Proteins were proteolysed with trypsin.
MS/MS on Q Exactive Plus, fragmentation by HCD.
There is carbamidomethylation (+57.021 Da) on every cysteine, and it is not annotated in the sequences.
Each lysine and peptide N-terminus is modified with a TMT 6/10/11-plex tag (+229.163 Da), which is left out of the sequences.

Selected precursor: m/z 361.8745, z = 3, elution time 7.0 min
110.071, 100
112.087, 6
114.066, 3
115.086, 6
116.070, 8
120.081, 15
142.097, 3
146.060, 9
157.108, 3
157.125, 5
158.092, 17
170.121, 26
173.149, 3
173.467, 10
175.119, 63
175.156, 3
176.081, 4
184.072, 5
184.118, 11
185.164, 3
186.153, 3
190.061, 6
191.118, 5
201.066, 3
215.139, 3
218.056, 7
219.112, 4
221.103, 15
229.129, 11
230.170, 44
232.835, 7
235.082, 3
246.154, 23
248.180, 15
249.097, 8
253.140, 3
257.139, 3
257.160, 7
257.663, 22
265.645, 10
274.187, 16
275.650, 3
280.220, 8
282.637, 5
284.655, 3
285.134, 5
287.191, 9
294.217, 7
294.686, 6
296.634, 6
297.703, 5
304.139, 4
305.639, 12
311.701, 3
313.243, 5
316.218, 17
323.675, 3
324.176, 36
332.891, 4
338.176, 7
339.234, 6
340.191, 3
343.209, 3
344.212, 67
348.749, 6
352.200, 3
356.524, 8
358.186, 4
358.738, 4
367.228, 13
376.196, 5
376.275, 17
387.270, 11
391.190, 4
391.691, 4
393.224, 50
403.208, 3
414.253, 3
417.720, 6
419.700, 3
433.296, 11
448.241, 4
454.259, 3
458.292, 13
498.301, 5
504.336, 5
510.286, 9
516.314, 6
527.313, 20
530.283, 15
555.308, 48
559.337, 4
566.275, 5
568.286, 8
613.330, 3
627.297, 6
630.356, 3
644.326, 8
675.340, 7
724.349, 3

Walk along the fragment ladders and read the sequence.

Neutral mass 1082.602 Da (precursor m/z 361.8745, 3+).

For the y series, read from the C-terminus and start from water plus a proton (19.018):
y1 175.119: +156.101 = R
y2 274.187: +99.068 = V
y3 387.270: +113.083 = L/I
y4 516.314: +129.044 = E
y5 630.356: +114.042 = N
Last y ion to MH+: 453.25 = a mass that would fit H + S, after taking off the terminal +229.16

b series, N-terminal end first, starting from the mass of a proton (1.007):
b1 367.228: +366.221 = H with the terminal +229.16
b2 454.259: +87.031 = S

This spectrum was matched to HSNELVR, which has a computed mass of 1082.604 Da. The mass differences alone cannot distinguish L from I.

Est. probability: 0.99
Assignments: 110.07 (imm H) | 112.09 (imm R-NH3) | 157.11 (y1-H2O+) | 158.09 (y1-NH3+) | 175.12 (y1+) | 184.12 (b1++) | 230.17 (intact tag) | 257.16 (y2-NH3+) | 274.19 (y2+) | 275.65 (b3-H2O++) | 284.66 (b3++) | 339.23 (a1+) | 367.23 (b1+) | 387.27 (y3+) | 454.26 (b2+) | 498.30 (y4-H2O+) | 516.31 (y4+) | 613.33 (y5-NH3+) | 630.36 (y5+)